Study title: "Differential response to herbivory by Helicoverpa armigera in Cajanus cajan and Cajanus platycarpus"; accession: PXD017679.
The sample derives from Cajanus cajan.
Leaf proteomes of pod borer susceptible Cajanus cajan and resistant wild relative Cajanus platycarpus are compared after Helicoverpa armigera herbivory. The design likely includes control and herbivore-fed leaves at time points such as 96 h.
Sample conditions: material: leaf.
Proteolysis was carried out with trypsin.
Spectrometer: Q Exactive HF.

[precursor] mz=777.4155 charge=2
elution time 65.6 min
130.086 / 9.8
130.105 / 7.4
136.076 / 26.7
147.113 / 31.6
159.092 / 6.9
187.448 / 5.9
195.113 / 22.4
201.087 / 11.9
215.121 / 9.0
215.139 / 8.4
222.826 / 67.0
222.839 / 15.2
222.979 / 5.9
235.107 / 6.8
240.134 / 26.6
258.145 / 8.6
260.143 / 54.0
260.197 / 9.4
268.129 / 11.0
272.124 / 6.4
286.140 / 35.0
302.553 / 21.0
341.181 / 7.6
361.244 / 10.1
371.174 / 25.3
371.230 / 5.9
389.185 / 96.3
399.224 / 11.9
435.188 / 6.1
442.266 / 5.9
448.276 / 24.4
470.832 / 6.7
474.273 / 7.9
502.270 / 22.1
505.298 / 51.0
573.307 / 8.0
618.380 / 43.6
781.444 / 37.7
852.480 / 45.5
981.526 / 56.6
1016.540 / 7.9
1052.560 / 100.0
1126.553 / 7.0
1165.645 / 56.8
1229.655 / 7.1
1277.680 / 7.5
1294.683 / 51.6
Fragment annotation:
y1 147.113
y2 260.197
y3 361.244
y4 448.276
y5 505.298
y6 618.380
y7 781.444
y8 852.480
y9 981.526
y10 1052.560
y11 1165.645
y12 1294.683
b2 260.143
b3 389.185
b4 502.270
b5 573.307
y1-NH3 130.086
b3-H2O 371.174
a4 474.273
internal-AE 201.087
internal-TI 215.139
internal-AY 235.107
internal-KE-H2O 240.134
internal-KE 258.145
internal-AEA 272.124
internal-KEI 371.230
internal-AEAY 435.188
internal-KEIA 442.266
immonium Y 136.076
Proposed sequence: MKEIAEAYLGSTIK [very high]
Modifications: none
Molecular formula: C69H116N16O22S
Precursor error: -0.4 ppm
Matched intensity: 77%
From protein: Heat shock cognate 70 kDa protein (KK1_021817, A0A151TME6)
Location: 131-144
Species: Cajanus cajan